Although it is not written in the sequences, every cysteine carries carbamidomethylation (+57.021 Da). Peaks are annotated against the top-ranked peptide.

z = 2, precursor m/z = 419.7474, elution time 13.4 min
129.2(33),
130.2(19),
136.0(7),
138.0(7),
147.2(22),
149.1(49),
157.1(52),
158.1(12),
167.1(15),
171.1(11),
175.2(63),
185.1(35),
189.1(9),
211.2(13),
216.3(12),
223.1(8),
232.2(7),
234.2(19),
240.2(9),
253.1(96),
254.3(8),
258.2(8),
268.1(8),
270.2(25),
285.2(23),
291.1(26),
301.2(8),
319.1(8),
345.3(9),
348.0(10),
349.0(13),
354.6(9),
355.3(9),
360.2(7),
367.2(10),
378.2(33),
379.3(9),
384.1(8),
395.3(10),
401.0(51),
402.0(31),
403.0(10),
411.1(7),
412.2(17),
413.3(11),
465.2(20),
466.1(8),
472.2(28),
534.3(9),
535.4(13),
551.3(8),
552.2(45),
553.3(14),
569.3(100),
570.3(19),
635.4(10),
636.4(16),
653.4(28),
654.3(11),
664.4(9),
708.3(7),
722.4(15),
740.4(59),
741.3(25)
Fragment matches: y5 at 569.3, b2-NH3 at 253.1, y1 at 175.2, y1-H2O at 157.1, y4 at 472.2, b2 at 270.2, y5++ at 285.2, y5 isotope at 570.3, b5 at 535.4, b3 at 367.2, b6 at 664.4, y5-H2O at 551.3, y6-NH3 at 708.3
Peptide: IRPPAER
Est. probability: 60%
Other contenders: n/a
Precursor neutral mass: 837.480 Da

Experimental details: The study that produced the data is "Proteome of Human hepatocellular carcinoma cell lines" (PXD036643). Source species: Homo sapiens. Sample conditions: run type: fraction series; strain: HCCLM3; material: cultured cells; health: hepatocellular carcinoma; medium: DMEM with 10% fetal bovine serum; extract: whole-cell lysate tryptic peptides, high-pH reversed-phase fractionated; fraction: 2. Peptides were generated by digestion with trypsin. Instrument: Q Exactive HF (fragmentation by HCD). Fragment m/z values are accurate only to about 0.5.